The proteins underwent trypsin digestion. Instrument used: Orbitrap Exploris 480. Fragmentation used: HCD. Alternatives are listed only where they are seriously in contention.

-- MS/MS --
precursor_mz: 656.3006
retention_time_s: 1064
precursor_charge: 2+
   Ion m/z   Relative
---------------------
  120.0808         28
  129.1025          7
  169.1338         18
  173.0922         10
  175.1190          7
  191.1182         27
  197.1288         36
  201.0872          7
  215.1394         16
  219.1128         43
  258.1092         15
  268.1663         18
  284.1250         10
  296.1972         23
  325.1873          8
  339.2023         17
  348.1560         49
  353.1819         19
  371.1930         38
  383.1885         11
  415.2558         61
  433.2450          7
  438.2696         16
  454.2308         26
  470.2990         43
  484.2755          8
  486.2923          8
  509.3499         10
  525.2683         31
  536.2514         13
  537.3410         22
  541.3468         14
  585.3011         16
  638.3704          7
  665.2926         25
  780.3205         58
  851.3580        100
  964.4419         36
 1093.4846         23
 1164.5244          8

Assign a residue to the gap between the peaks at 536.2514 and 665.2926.
The observed gap, 129.0412, agrees with the residue mass of glutamate (E), 129.0426.

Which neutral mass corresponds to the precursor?
The neutral mass is 1310.587 Da, from (m/z − 1.00728) × 2.

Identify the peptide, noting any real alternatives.
- FAEIAN(deam)EMTER (very strong, 99%)

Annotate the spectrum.
120.0808 F immonium, 173.0922 int(AE-CO), 175.1190 y1, 191.1182 a2, 201.0872 int(AE), 219.1128 b2, 348.1560 b3, 536.2514 y4, 665.2926 y5, 780.3205 y6, 851.3580 y7, 964.4419 y8, 1093.4846 y9, 1164.5244 y10